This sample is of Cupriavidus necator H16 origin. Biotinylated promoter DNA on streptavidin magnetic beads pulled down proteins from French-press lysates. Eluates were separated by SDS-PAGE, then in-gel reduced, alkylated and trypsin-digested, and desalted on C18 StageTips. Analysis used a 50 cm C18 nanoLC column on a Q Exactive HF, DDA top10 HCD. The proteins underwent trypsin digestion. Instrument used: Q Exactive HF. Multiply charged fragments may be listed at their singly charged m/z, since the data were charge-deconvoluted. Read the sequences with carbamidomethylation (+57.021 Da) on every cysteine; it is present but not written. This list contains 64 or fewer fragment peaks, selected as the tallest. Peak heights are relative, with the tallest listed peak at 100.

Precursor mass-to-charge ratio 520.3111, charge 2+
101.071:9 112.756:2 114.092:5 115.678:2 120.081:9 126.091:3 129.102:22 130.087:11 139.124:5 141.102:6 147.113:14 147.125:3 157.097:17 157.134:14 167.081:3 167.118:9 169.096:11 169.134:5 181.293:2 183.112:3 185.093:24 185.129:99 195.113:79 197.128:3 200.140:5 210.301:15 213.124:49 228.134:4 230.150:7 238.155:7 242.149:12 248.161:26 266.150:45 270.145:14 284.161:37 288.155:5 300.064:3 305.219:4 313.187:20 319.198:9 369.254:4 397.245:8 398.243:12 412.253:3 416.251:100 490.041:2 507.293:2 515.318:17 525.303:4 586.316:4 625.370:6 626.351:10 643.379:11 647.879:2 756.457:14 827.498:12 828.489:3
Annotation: 147.113 (y1 +K) | 248.161 (y2 +T) | 319.198 (y3 +A) | 416.251 (y4 +P) | 515.318 (y5 +V) | 643.379 (y6 +Q) | 756.457 (y7 +I) | 827.498 (y8 +A) | 126.091 (b1 +[+26.0157]-V) | 213.124 (b2 +S) | 284.161 (b3 +A) | 397.245 (b4 +I) | 525.303 (b5 +Q) | 129.102 (y1-18) | 130.087 (y1-17) | 230.150 (y2-18) | 398.243 (y4-18) | 625.370 (y6-18) | 626.351 (y6-17) | 313.187 (y6-18^2) | 195.113 (b2-18) | 266.150 (b3-18) | 507.293 (b5-18) | 185.129 (a2) | 141.102 (internal-PA-28) | 169.096 (internal-PA) | 169.134 (internal-VP-28) | 197.128 (internal-VP) | 200.140 (internal-QV-28) | 228.134 (internal-QV) | 242.149 (internal-IQ) | 270.145 (internal-PAT) | 412.253 (internal-AIQV) | 101.071 (immonium Q)
Proposed peptide: [+26.0157]-VSAIQVPATK
Estimated confidence: probable, 90%
Modifications: an acetaldehyde adduct on the N-terminus; Mass error: +0.3 ppm; Share of listed intensity explained: 82%; Cleavages seen: 9 of 9; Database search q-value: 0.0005; From protein: DNA-binding protein (PHG287, Q7WX55); Position in protein: 101-110; Organism: Cupriavidus necator; Measured neutral mass: 1038.608 Da; Order taken from the database: none